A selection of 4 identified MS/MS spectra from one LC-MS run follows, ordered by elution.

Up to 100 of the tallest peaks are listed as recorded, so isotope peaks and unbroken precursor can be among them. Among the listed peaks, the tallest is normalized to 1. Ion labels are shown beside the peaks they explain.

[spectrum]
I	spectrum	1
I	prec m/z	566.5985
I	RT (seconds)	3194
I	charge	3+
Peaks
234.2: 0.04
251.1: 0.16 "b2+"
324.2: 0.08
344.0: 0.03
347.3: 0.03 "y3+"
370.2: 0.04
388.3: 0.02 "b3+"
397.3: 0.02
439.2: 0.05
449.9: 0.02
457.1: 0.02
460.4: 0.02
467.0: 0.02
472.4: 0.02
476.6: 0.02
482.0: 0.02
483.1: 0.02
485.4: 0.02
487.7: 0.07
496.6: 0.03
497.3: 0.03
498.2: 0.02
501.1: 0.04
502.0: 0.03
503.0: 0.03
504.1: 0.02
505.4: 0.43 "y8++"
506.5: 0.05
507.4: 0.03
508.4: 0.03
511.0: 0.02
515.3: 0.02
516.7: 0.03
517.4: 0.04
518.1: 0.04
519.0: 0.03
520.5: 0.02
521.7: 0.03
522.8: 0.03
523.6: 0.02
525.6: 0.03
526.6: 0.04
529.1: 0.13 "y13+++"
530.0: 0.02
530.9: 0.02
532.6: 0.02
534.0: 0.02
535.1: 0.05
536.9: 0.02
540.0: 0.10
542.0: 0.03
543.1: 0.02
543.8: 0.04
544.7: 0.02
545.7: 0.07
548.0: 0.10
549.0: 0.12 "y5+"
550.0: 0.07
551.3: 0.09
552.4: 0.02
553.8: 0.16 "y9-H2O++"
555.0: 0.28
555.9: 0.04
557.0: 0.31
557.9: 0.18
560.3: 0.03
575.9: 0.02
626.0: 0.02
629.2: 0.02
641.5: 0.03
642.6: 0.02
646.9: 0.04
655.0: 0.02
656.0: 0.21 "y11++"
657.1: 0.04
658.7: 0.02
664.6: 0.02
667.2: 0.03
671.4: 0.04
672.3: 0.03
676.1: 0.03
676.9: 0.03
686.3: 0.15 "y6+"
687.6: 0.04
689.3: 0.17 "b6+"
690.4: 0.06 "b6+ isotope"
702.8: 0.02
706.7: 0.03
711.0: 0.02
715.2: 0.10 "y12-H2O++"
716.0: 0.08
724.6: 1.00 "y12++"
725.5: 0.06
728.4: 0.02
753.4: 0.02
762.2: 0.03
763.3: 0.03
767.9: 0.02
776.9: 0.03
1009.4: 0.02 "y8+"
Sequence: IHHGEDWHHSDSIK
Reliability: probable
Close rivals: none close
Matched intensity: 44%
Residues whose order the peaks leave open: G4-D6, W7-H8, S10-D11, S12-K14

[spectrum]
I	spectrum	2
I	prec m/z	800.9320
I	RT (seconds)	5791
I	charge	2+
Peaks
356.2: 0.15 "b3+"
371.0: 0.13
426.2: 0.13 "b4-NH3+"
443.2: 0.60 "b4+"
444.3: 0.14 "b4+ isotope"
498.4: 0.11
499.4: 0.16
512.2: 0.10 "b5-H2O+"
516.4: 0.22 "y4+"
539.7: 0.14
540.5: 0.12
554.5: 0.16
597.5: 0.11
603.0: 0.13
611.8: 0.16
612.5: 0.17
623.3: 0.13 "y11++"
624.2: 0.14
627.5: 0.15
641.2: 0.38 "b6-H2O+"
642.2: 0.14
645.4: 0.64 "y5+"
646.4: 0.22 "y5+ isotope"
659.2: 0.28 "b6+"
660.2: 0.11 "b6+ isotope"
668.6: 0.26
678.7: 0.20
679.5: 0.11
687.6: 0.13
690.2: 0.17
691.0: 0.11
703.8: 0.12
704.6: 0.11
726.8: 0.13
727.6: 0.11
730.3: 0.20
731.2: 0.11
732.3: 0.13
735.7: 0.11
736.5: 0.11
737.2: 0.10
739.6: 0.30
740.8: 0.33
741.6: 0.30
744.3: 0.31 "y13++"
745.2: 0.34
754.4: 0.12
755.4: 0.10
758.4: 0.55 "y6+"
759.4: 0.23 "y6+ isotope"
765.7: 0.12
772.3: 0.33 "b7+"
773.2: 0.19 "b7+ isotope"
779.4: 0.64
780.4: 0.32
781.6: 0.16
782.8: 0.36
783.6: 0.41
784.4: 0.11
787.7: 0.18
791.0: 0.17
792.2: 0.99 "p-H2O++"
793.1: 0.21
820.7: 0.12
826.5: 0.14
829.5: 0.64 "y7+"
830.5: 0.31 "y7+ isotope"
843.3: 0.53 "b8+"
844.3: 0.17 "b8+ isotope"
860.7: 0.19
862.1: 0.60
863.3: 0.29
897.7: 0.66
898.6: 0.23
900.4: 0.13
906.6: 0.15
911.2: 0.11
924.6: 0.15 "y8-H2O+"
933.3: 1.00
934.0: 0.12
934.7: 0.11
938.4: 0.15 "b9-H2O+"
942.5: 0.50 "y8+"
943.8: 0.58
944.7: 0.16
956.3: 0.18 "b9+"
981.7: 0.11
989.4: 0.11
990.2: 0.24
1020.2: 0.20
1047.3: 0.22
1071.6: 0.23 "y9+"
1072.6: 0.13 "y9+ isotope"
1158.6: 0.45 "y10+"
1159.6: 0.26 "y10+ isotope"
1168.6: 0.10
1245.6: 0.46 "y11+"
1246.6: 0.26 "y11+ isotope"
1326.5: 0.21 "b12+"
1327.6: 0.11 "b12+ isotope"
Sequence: [Acetyl]-ANQSSELAIEQLKK
Reliability: secure
Close rivals: none close
Matched intensity: 43%
Residues whose order the peaks leave open: N2-Q3, Q11-L12

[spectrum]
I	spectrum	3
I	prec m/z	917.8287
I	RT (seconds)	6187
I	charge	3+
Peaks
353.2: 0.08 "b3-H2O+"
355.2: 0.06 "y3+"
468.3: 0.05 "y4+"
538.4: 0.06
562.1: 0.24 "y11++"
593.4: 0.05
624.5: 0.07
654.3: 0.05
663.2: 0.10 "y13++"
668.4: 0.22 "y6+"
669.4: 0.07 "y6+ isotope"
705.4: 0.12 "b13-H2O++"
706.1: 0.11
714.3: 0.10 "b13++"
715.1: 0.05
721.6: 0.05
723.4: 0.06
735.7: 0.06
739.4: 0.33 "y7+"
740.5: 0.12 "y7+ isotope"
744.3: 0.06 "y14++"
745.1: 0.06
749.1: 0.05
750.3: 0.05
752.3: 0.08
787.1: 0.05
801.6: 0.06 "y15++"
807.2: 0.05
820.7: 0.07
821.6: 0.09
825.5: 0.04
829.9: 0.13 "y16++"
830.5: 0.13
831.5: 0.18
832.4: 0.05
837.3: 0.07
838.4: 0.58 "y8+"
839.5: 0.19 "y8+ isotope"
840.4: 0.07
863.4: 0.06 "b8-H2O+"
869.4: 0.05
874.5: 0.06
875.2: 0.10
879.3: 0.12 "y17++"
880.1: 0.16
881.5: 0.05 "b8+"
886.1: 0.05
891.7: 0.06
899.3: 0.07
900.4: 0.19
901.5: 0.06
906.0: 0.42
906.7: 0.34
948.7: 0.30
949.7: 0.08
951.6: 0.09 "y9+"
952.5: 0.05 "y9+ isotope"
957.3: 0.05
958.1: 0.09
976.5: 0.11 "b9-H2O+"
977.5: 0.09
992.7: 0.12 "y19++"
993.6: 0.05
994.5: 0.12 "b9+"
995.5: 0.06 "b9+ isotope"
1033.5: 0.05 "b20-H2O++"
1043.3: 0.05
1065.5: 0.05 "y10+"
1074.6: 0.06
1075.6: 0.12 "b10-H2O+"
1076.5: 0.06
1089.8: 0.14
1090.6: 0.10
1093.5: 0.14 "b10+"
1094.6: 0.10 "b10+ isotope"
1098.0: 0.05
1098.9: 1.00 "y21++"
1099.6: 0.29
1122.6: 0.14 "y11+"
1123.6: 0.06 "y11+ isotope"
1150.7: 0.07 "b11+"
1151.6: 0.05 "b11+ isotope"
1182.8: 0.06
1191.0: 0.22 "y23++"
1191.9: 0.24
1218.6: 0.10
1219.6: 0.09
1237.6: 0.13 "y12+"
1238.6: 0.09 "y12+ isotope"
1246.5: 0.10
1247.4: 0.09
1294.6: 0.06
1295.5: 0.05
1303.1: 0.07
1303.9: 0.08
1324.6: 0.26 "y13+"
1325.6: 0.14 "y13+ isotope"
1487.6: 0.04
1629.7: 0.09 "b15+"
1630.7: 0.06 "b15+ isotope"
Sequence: ELQGKPDLIVGNYSDGNIVASLLAHK
Reliability: secure
Close rivals: none close
Matched intensity: 52%
Residues whose order the peaks leave open: E1-Q3, G4-K5, P6-D7, S21-L22, A24-K26

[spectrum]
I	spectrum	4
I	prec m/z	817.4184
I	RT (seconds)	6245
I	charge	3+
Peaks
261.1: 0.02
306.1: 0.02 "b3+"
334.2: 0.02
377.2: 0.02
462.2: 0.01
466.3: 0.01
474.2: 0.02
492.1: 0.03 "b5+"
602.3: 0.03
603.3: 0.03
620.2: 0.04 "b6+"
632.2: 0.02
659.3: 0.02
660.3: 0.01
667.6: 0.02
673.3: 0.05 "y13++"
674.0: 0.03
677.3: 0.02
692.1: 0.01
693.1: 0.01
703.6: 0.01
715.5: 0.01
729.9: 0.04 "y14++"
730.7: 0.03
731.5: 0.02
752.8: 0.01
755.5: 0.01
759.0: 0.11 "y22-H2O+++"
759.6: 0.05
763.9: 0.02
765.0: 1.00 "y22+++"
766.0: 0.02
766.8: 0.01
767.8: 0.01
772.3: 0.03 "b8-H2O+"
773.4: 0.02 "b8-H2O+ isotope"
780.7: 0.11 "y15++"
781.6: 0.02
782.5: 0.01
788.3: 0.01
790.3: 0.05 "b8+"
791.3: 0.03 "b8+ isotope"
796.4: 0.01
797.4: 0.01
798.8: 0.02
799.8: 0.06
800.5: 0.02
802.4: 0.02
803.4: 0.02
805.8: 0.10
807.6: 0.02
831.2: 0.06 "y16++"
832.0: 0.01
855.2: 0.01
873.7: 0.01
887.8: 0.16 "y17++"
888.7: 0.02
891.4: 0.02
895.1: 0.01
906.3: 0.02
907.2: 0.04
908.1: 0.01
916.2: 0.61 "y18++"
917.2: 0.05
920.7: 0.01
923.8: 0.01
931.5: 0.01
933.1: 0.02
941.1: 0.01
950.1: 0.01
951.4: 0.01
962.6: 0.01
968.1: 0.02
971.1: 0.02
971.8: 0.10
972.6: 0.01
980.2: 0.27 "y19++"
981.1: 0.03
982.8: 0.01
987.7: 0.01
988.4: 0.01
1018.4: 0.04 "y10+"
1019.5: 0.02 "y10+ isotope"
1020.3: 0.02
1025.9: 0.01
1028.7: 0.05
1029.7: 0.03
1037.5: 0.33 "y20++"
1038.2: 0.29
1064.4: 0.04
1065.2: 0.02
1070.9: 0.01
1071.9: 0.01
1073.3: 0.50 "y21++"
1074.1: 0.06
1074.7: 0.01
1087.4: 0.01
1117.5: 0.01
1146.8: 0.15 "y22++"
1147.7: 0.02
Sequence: SAFADQGLTTLDLVSLSGAHSFGR
Reliability: secure
Close rivals: none close
Matched intensity: 65%
Residues whose order the peaks leave open: S1-A2, D12-V14, S15-R24

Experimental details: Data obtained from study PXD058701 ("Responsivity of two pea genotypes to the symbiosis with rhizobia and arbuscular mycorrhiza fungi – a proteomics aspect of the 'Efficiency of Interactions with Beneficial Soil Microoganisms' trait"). The sample was taken from Lathyrus oleraceus. The study compares root proteome responses of a highly symbiotically responsive pea genotype (k-8274) and a low-responsive genotype (k-3358) grown in non-sterile soil. Plants were left uninoculated, given mineral nitrogen, inoculated with rhizobia, or co-inoculated with rhizobia and arbuscular mycorrhizal fungi, and roots were harvested after four weeks. This deposit holds only a subset of runs (control and rhizobia plus AMF). Roots ground frozen, phenol extraction with methanol/ammonium acetate precipitation, TCEP/iodoacetamide, trypsin digestion, C18 stage-tip cleanup; label-free nanoLC (PepMap C18) DDA on LTQ-Orbitrap XL. The sample: strain: k-3358 (low responsive); material: root; treatment: Rhizobium leguminosarum bv. viciae RCAM 1026 + arbuscular mycorrhizal fungi; time: 4 weeks growth; medium: non-sterile soil. The sample was digested using trypsin. Precursor fragmentation: CID. Fragment m/z values are accurate only to about 0.5.